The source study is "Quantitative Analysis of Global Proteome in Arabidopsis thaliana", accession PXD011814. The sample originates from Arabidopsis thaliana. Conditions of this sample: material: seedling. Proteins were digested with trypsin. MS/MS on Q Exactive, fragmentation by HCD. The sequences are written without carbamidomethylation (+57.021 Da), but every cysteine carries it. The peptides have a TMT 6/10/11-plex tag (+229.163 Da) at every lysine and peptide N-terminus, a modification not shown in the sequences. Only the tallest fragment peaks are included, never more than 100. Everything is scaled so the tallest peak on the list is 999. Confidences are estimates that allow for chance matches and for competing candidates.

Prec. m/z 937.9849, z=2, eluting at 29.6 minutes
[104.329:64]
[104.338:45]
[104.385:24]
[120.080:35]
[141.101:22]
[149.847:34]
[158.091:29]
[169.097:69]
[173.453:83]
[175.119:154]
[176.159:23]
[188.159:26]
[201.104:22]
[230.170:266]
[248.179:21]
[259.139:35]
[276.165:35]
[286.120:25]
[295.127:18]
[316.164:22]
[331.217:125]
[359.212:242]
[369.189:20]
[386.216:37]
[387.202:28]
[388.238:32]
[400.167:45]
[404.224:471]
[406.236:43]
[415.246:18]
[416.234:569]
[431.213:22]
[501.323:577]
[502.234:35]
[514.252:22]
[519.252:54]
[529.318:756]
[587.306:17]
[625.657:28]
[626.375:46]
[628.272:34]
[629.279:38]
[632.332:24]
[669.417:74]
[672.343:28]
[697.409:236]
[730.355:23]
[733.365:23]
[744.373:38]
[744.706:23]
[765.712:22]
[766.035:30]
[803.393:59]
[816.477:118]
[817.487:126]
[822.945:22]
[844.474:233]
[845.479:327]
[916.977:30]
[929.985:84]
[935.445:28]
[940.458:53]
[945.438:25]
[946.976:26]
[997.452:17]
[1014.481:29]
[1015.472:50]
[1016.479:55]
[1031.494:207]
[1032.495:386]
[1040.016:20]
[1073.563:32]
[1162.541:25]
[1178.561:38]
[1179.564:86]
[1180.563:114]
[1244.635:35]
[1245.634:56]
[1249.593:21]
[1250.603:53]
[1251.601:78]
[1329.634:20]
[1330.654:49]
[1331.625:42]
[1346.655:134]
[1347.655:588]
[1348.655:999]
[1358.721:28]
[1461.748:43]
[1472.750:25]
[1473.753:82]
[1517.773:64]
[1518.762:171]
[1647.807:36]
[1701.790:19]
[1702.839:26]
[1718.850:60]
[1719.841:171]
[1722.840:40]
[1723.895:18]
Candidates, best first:
#1 EGLPAFPMGNIDQTR - 99%
Calculated mass: 1873.9559 Da; Bonds covered: 12 of 14; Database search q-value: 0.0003; Neutral mass: 1873.955 Da; Order taken from the database: P7-M8, G9-N10
Peaks accounted for: 120.080 = immonium F | 141.101 = internal-PA-CO | 158.091 = y1-NH3 | 169.097 = internal-PA | 175.119 = y1 | 230.170 = whole tag | 259.139 = y2-NH3 | 276.165 = y2 | 286.120 = internal-PMG | 316.164 = internal-PAF | 331.217 = a1 | 359.212 = b1 | 386.216 = y3-H2O | 387.202 = y3-NH3 | 388.238 = a2 | 400.167 = internal-PMGN | 404.224 = y3 | 416.234 = b2 | 501.323 = a3 | 519.252 = y4 | 529.318 = b3 | 626.375 = b4 | 628.272 = internal-PMGNID | 632.332 = y5 | 669.417 = a5 | 697.409 = b5 | 803.393 = y7 | 816.477 = a6 | 844.474 = b6 | 1031.494 = y9 | 1178.561 = y10 | 1249.593 = y11 | 1329.634 = y12-NH3 | 1346.655 = y12